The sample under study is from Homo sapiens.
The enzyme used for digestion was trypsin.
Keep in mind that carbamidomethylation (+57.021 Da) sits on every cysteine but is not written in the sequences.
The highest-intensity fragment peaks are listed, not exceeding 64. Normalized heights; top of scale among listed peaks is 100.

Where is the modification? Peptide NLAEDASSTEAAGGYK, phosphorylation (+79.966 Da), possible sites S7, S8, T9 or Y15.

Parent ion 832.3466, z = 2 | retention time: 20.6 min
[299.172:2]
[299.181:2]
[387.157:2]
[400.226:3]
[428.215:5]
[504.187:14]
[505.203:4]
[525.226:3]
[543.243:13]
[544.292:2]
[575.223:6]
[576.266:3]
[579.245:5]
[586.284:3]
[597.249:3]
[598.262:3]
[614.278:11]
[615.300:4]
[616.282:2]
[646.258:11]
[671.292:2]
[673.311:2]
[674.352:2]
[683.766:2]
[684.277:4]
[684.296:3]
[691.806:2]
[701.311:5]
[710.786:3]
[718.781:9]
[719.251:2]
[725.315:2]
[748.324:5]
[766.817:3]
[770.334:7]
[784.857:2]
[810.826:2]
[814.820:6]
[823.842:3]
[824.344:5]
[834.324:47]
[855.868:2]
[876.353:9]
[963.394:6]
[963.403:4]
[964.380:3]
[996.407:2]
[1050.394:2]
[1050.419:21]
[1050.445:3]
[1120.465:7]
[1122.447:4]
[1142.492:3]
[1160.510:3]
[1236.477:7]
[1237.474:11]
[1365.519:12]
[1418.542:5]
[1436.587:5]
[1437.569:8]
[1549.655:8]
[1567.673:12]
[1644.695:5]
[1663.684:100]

The ions y4 at 504.187, y5 at 575.223 and y6 at 646.258 fit Y15 and not T9. y4 at 504.187, y6 at 646.258 and y8 at 876.353 will fit Y15 but will not fit S8. y4 at 504.187, y6 at 646.258 and y8 at 876.353 can be matched with the modification on Y15, but not with it on S7. Result: site Y15, NLAEDASSTEAAGGY(+79.97)K.

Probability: 99%
Identified fragments: 299.172 = b3, 428.215 = b4, 504.187 = y4, 525.226 = b5-H2O, 543.243 = b5, 575.223 = y5, 586.284 = a6, 597.249 = b6-NH3, 614.278 = b6, 646.258 = y6, 684.277 = b7-NH3, 701.311 = b7, 718.781 = y14++, 766.817 = y15-NH3++, 770.334 = b8-H2O, 823.842 = prec-NH3++, 824.344 = prec-NH3++ isotope, 876.353 = y8, 963.394 = y9, 1050.419 = y10, 1142.492 = b12-H2O, 1160.510 = b12, 1236.477 = y12, 1237.474 = y12 isotope, 1365.519 = y13, 1418.542 = y14-H2O, 1549.655 = y15, 1663.684 = prec